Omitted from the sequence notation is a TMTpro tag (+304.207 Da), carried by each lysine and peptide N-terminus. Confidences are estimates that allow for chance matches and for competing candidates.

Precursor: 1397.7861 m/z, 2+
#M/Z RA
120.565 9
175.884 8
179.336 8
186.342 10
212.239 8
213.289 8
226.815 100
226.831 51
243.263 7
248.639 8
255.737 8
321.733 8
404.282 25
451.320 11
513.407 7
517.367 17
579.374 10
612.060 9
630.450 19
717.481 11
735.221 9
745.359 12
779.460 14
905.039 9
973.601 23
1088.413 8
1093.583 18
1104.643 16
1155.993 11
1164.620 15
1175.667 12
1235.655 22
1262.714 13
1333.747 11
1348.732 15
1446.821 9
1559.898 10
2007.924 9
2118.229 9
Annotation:
mz,ion
404.28,b1
973.60,b6
1235.66,y9
630.45,b3
1093.58,y7
517.37,b2
1104.64,b7
1348.73,y10
1164.62,y8
779.46,y4
1262.71,b9
1175.67,b8
1333.75,b10
451.32,y1
717.48,b4
579.37,y2
1559.90,b12
1446.82,b11
Putative peptide: VILSQQMASAIIAAGQEEAQK (near certain)
PTMs: only the fixed ones
Chemical formula: C109[13C]14H210N28[15N]4O38S
Calculated monoisotopic mass: 2793.5556 Da
Explained intensity: 46%

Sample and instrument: The enzyme used for digestion was trypsin. Spectrometer: Orbitrap Fusion Lumos.